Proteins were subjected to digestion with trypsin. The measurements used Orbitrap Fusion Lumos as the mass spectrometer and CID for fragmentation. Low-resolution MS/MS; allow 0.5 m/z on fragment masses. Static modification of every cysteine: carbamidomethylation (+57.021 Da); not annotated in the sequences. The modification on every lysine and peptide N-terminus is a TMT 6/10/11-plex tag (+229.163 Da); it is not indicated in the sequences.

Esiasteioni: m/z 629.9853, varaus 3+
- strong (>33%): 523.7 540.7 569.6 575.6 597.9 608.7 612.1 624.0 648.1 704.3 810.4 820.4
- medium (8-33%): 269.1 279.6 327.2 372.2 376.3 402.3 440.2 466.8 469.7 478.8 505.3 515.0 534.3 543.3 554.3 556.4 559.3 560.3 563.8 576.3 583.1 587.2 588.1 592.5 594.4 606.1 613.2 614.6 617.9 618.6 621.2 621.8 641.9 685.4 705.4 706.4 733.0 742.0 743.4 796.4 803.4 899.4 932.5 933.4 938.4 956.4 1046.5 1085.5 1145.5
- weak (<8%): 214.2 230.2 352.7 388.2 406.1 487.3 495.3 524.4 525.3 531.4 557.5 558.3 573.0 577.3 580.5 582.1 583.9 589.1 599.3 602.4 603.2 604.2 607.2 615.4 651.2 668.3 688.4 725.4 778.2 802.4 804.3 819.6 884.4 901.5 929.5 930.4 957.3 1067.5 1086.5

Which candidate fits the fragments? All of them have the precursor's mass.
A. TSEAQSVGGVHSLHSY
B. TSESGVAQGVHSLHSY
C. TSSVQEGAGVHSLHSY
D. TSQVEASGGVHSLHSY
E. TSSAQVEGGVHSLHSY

E, which is TSSAQVEGGVHSLHSY.

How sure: high, 99%
Peak identities:
269.1	y2
372.2	y6++
388.2	y3-H2O
406.1	y3
469.7	y9-H2O++
478.8	y9++
487.3	b3-H2O
495.3	b8++
505.3	b3
523.7	b9++
540.7	b14+++
543.3	y10++
569.6	b15+++
576.3	b4
577.3	b4 isotope
606.1	y5
607.2	y5 isotope
624.0	p-H2O+++
641.9	b11++
685.4	b12++
704.3	b5
705.4	b5 isotope
725.4	y6-H2O
733.0	b13-H2O++
742.0	b13++
743.4	y6
803.4	b6
804.3	b6 isotope
810.4	b14++
899.4	y8
932.5	b7
956.4	y9
957.3	y9 isotope
1046.5	b9
1067.5	y10-H2O
1085.5	y10
1086.5	y10 isotope
1145.5	b10